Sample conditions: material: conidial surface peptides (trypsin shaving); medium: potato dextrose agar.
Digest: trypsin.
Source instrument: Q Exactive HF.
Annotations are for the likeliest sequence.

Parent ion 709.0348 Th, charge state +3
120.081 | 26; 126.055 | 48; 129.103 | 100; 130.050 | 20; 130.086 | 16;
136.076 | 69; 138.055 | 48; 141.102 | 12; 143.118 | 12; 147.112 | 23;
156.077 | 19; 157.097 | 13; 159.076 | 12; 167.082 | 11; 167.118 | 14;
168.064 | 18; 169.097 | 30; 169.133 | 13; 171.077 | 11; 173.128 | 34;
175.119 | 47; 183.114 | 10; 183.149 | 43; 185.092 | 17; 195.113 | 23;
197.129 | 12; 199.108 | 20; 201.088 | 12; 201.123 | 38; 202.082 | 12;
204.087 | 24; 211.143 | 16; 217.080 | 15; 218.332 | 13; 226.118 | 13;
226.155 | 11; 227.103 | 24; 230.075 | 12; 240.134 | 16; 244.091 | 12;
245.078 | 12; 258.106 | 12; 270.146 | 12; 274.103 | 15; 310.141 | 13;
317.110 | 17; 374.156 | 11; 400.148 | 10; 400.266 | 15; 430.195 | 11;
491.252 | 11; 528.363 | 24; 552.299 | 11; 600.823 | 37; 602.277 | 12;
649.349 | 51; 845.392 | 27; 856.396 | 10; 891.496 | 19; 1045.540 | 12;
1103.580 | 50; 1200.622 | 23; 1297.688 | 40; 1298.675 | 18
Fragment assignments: {"F immonium": 120.081, "a2": 173.128, "y1": 175.119, "b2-18": 183.114, "b2": 201.123, "int PPD": 310.141, "int SND": 317.110, "y3": 400.266, "b4": 430.195, "y4": 528.363, "y9(2+)": 552.299, "y10(2+)": 600.823, "y11(2+)": 649.349, "y7": 891.496, "y9": 1103.580, "y10": 1200.622, "y11": 1297.688}
Putative IDs: {"ISNDTSPIPPPDFSEKPKR": "99%"}
Mods: none
Bonds covered: 9 of 18
Neutral mass: 2124.083 Da
Order not shown by the fragments: I1-S2, N3-D4, T5-I8, P11-D12, F13-E15, P17-K18